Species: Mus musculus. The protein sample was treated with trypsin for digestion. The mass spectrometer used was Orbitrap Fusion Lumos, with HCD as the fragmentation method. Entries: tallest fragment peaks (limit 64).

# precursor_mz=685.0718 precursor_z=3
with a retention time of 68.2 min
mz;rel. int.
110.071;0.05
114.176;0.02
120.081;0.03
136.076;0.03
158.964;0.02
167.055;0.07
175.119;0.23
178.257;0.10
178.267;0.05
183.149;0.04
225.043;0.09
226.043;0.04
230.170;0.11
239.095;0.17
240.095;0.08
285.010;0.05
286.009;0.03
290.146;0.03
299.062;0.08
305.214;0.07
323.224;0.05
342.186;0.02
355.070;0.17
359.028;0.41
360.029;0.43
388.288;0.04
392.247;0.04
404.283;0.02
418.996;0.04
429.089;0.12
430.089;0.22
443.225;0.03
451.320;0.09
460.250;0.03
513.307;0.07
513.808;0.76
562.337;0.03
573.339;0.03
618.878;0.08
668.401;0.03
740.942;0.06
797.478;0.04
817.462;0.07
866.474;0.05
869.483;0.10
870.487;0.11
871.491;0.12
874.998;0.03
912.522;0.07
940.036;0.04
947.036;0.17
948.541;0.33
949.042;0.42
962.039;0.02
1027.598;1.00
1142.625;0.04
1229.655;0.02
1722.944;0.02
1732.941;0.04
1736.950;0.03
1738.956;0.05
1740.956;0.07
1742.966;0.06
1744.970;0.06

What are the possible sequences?
(tmtpro)-SK(tmtpro)SDPIMLLRER
Est. probability: 90%

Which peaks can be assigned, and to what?
175.119 is y_1, 573.339 is y_4, 817.462 is y_6, 1027.598 is y_8, 1142.625 is y_9, 1229.655 is y_10, 392.247 is b_1, 513.808 is b_4^2+, 562.337 is b_5^2+, 618.878 is b_6^2+, 740.942 is b_8^2+, 797.478 is b_9^2+, 940.036 is b_11^2+, 342.186 is int(PIM), 305.214 is tag ion